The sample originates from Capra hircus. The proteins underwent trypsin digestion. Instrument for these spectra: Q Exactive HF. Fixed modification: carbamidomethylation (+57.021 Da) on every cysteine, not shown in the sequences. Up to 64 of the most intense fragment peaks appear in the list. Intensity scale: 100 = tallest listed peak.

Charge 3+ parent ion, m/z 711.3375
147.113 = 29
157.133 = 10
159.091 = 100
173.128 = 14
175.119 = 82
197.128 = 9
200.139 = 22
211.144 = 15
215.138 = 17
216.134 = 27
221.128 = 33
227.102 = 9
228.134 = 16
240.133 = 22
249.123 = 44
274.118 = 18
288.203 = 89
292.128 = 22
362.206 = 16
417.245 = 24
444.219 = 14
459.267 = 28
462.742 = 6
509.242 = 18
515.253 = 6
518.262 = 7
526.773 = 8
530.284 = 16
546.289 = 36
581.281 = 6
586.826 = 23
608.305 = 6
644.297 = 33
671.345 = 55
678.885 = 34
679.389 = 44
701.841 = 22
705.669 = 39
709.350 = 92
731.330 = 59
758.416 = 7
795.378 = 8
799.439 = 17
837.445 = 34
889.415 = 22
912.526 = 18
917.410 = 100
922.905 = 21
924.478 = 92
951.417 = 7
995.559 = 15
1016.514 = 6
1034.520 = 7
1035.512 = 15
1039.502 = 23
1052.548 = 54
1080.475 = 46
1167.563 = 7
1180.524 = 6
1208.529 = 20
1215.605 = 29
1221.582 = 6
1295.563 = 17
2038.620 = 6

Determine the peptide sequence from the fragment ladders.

For precursor m/z 711.3375 and charge 3+: neutral mass 2130.991 Da.

Here is the y series, read from the C-terminus and starting from water plus a proton (19.018):
y1 175.119: +156.101 = R
y2 288.203: +113.084 = L/I
y3 417.245: +129.042 = E
y4 546.289: +129.044 = E
y5 709.350: +163.061 = Y
y6 837.445: +128.095 = K
y7 924.478: +87.033 = S
y9 1215.605: +291.127 = a mass that would fit Q + Y
Intact peptide (MH+) less the final y ion: 916.39 = a gap of unknown composition

Start at 1.007 (a proton) and follow the b series from the N-terminus:
b? 444.219: +443.212 = a gap of unknown composition
b? 515.253: +71.034 = A
b? 644.297: +129.044 = E
b? 731.330: +87.033 = S
b? 917.410: +186.080 = W
b? 1080.475: +163.065 = Y
b? 1208.529: +128.054 = Q
b? 1295.563: +87.034 = S

Putting the steps together: {443.212}AESWYQSKYEELR. This is not a full sequence. Leu and Ile weigh the same, so both are written L.

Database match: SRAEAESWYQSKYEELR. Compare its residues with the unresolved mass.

SRAE weighs 443.213, for the gap of 443.212.
Total: 2130.997 Da calculated, 2130.991 Da from the precursor.

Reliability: 99%
Fragment ions:
* 159.091 = immonium W
* 175.119 = y1
* 216.134 = internal SK
* 249.123 = b5-H2O^2
* 274.118 = internal SW
* 288.203 = y2
* 292.128 = internal YQ
* 417.245 = y3
* 444.219 = b4
* 462.742 = y7^2
* 515.253 = b5
* 518.262 = y8-NH3^2
* 526.773 = y8^2
* 546.289 = y4
* 608.305 = y9^2
* 644.297 = b6
* 705.669 = prec-NH3^3
* 709.350 = y5
* 731.330 = b7
* 837.445 = y6
* 889.415 = a8
* 917.410 = b8
* 922.905 = b15^2
* 924.478 = y7
* 1034.520 = y8-H2O
* 1035.512 = y8-NH3
* 1080.475 = b9
* 1208.529 = b10
* 1215.605 = y9
* 1295.563 = b11